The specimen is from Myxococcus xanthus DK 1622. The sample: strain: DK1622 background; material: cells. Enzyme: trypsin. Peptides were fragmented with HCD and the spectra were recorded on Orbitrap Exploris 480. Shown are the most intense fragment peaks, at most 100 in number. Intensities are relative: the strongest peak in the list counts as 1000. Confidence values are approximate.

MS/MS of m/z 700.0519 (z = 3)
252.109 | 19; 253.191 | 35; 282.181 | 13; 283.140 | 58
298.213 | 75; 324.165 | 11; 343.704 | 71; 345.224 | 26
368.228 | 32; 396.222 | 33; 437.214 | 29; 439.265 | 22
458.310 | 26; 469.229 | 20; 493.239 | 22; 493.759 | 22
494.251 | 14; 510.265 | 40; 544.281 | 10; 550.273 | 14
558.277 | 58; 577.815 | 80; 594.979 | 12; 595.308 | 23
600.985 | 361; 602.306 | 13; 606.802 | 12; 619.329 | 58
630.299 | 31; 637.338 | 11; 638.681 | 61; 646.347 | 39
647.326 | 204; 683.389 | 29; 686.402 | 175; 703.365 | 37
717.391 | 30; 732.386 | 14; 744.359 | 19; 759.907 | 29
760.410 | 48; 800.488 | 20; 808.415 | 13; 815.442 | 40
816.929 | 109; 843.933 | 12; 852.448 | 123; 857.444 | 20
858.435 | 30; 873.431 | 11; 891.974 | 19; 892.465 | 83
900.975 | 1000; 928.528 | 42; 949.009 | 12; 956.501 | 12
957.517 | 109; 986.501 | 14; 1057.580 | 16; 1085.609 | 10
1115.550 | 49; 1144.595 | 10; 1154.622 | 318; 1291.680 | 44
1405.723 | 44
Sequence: AIIPANINHPELEPMIIGR - 0.99
Modified residues: none
Matched intensity: 83%
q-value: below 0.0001
Source protein: Phosphomethylpyrimidine synthase (thiC, Q1D4L3)
Order not shown by the fragments: A1-I2, P14-M15, I17-R19
Explained peaks: y16(2+) 900.975 | y16(3+) 600.985 | y10 1154.622 | internal-PANINH 647.326 | y6 686.402 | y15(2+) 852.448 | y17(2+) 957.517 | y14(2+) 816.929 | y16-NH3(2+) 892.465 | y10(2+) 577.815 | b3 298.213 | y6(2+) 343.704 | y17(3+) 638.681 | internal-PAN 283.140 | y13(2+)+i 760.410 | y12 1405.723 | y11 1291.680 | y8 928.528 | internal-PANIN 510.265 | y7 815.442 | y11(2+) 646.347 | y12(2+) 703.365 | internal-IPAN 396.222 | y13(2+) 759.907 | y3 345.224 | y4 458.310 | internal-PELE 469.229 | internal-NH 252.109 | y16-H2O(2+) 891.974 | y9 1057.580 | internal-IPA 282.181 | y14-NH3(2+) 808.415 | y15-NH3(2+) 843.933 | y17-NH3(2+) 949.009 | y11-H2O(2+) 637.338